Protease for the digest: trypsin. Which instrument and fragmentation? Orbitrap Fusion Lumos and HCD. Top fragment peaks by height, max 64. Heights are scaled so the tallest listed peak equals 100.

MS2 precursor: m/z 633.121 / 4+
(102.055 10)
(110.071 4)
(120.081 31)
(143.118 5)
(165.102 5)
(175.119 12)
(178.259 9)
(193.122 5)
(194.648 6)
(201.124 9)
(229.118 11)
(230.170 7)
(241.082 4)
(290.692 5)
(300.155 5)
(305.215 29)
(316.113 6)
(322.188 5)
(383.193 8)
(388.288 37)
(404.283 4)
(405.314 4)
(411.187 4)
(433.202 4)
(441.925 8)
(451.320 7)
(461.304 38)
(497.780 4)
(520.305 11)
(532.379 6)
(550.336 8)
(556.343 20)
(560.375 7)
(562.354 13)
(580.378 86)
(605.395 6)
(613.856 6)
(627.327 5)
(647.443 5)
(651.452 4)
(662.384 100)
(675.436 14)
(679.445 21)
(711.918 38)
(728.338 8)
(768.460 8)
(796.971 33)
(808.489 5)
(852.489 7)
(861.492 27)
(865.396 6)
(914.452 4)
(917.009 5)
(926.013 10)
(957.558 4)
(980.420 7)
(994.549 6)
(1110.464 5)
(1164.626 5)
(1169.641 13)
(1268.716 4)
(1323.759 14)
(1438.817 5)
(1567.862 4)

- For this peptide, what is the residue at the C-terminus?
  That is arginine (R).

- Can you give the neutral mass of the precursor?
  Computed: 2528.455 Da. Method: (m/z − 1.00728) × 4.

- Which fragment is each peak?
  - 175.119: y1 +R
- 550.336: y4 +YVL
- 556.343: y6^2 +K[TMTpro]E
- 613.856: y7^2 +D
- 1323.759: y8 +P
- 662.384: y8^2
- 441.925: y8^3
- 711.918: y9^2 +V
- 768.460: y10^2 +I
- 796.971: y11^2 +G
- 861.492: y12^2 +E
- 926.013: y13^2 +E
- 580.378: b2 +FK[TMTpro]
- 290.692: b2^2
- 679.445: b3 +V
- 808.489: b4 +E
- 994.549: b6 +EG
- 497.780: b6^2
- 852.489: y12-H2O^2
- 917.009: y13-H2O^2
- 651.452: a3
- 201.124: internal VE-CO
- 229.118: internal VE
- 300.155: internal EGI
- 316.113: internal EEG
- 532.379: internal K[TMTpro]V
- 562.354: internal K[TMTpro]E
- 102.055: imm. E
- 120.081: imm. F
- 305.215: tag ion

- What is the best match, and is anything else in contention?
  FK[TMTpro]VEEGIVPDK[TMTpro]EYVLR - 99%

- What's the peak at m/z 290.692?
  Peak at m/z 290.692, assigned b2^2: the first 2 residues (FK), charge 2+.

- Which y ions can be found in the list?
  y1, y4, y6, y7, y8, y9, y10, y11, y12 and y13.

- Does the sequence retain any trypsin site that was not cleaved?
  2, located after K2 and K11.